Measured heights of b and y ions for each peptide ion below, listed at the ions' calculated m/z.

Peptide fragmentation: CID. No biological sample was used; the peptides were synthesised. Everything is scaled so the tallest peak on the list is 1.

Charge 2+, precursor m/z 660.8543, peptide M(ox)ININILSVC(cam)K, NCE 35
261.127|0.36 [b2]
307.143|0.21 [y2]
360.210|0.07 [y6(2+)]
375.170|0.21 [b3]
406.212|0.11 [y3]
417.231|0.14 [y7(2+)]
473.773|0.18 [y8(2+)]
488.254|0.32 [b4]
493.244|0.89 [y4]
530.795|0.43 [y9(2+)]
587.337|0.21 [y10(2+)]
602.297|0.18 [b5]
606.328|0.61 [y5]
715.381|0.25 [b6]
719.412|0.18 [y6]
828.465|0.36 [b7]
833.455|0.54 [y7]
915.497|0.11 [b8]
946.539|0.25 [y8]
1014.565|0.07 [b9]
1060.582|1.00 [y9]
1173.666|0.14 [y10]
1174.596|0.14 [b10]

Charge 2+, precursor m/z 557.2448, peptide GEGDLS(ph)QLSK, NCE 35
187.071|0.44 [b2]
234.145|0.49 [y2]
244.093|0.10 [b3]
347.229|0.20 [y3]
359.120|0.34 [b4]
378.189|0.03 [y6(2+)]
435.702|0.05 [y7(2+)]
464.213|0.47 [y8(2+)]
472.204|0.49 [b5]
475.287|0.18 [y4]
528.734|0.42 [y9(2+)]
639.202|0.06 [b6]
642.286|0.73 [y5]
755.370|0.35 [y6]
767.261|0.02 [b7]
870.397|0.24 [y7]
880.345|0.07 [b8]
927.418|1.00 [y8]
967.377|0.09 [b9]

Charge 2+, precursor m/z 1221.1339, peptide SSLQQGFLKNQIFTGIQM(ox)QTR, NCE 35
679.319|0.17 [y5]
849.425|0.50 [y7]
861.446|0.17 [b8]
949.501|0.17 [y16(2+)]
950.472|0.67 [y8]
1097.541|1.00 [y9]
1103.584|0.33 [b10]
1134.102|0.17 [y19(2+)]
1210.625|0.17 [y10]
1338.683|0.33 [y11]
1344.727|0.50 [b12]
1452.726|1.00 [y12]
1491.795|0.33 [b13]
1580.821|0.50 [y13]
1592.843|0.17 [b14]
1693.905|0.33 [y14]

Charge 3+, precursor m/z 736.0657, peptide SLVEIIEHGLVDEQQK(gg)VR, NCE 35
258.666|0.01 [y3(2+)]
274.187|0.17 [y2]
300.192|0.09 [b3]
322.696|0.01 [y4(2+)]
386.725|0.04 [y5(2+)]
429.234|0.13 [b4]
451.246|0.08 [y6(2+)]
461.256|0.03 [b8(2+)]
489.766|0.04 [b9(2+)]
508.760|0.32 [y7(2+)]
516.325|0.49 [y3]
542.318|0.10 [b5]
546.308|0.12 [b10(2+)]
558.294|0.30 [y8(2+)]
595.843|0.06 [b11(2+)]
614.836|0.04 [y9(2+)]
643.347|0.08 [y10(2+)]
644.384|0.60 [y4]
653.356|0.04 [b12(2+)]
655.403|0.06 [b6]
711.876|0.17 [y11(2+)]
717.877|0.14 [b13(2+)]
772.442|0.31 [y5]
776.397|0.27 [y12(2+)]
781.907|0.04 [b14(2+)]
784.445|0.04 [b7]
832.939|0.39 [y13(2+)]
845.936|0.17 [b15(2+)]
889.481|1.00 [y14(2+)]
901.485|0.18 [y6]
921.504|0.08 [b8]
954.003|0.60 [y15(2+)]
967.005|0.07 [b16(2+)]
978.525|0.22 [b9]
1003.537|0.67 [y16(2+)]
1016.512|0.70 [y7]
1060.079|0.01 [y17(2+)]
1091.609|0.53 [b10]
1115.580|0.15 [y8]
1190.678|0.48 [b11]
1228.664|0.01 [y9]
1285.686|0.03 [y10]
1305.705|0.16 [b12]
1434.747|0.07 [b13]
1562.806|0.04 [b14]
1690.865|0.02 [b15]

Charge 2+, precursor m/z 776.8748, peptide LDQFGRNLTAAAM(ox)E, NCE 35
295.096|0.31 [y2]
357.177|0.02 [b3]
366.133|0.34 [y3]
437.170|0.35 [y4]
504.245|0.04 [b4]
508.207|0.30 [y5]
525.256|0.03 [y10(2+)]
558.793|0.02 [b10(2+)]
561.267|0.02 [b5]
594.312|0.04 [b11(2+)]
598.790|0.03 [y11(2+)]
609.255|0.30 [y6]
629.831|0.22 [b12(2+)]
662.819|0.17 [y12(2+)]
703.348|0.49 [b13(2+)]
717.368|0.08 [b6]
720.333|0.03 [y13(2+)]
722.339|0.06 [y7]
831.411|0.07 [b7]
836.382|0.06 [y8]
944.495|0.45 [b8]
992.483|0.03 [y9]
1045.542|0.57 [b9]
1049.504|0.11 [y10]
1116.580|1.00 [b10]
1187.617|0.91 [b11]
1196.573|0.06 [y11]
1258.654|0.67 [b12]